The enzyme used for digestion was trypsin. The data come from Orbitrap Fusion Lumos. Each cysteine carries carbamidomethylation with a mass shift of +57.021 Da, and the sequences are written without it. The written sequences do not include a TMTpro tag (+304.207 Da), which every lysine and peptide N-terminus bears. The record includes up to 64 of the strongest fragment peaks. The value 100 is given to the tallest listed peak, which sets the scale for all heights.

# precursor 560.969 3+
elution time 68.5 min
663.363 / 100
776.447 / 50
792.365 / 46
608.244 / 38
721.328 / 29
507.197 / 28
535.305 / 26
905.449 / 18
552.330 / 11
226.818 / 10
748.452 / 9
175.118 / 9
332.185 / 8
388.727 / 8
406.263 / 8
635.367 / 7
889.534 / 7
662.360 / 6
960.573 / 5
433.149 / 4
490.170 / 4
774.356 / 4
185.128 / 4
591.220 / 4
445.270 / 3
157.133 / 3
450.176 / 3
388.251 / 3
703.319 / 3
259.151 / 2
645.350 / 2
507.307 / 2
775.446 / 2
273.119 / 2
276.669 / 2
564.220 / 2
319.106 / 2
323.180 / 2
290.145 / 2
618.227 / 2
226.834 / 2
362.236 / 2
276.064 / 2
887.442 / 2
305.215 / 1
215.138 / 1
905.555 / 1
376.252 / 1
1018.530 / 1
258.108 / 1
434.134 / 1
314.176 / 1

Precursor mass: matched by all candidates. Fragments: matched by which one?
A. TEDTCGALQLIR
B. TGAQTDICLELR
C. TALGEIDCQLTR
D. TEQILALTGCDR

Choose D, TEQILALTGCDR. Per candidate, the matched b and y ions number 3 for A, 2 for B, 6 for C and 15 for D.

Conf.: confident, 99%
Fragment matches:
663.363 b3
776.447 b4
792.365 y7
608.244 y5
721.328 y6
507.197 y4
535.305 b2
905.449 y8
748.452 a4
175.118 y1
406.263 b1
635.367 a3
889.534 b5
960.573 b6
433.149 y3-NH3
490.170 y4-NH3
774.356 y7-H2O
185.128 int. LA
591.220 y5-NH3
157.133 int. LA-CO
450.176 y3
703.319 y6-H2O
645.350 b3-H2O
507.307 a2
273.119 y2-NH3
319.106 int. TGC
290.145 y2
276.064 int. CD
887.442 y8-H2O
305.215 tag ion
215.138 int. LT
1018.530 y9
258.108 int. EQ
434.134 int. TGCD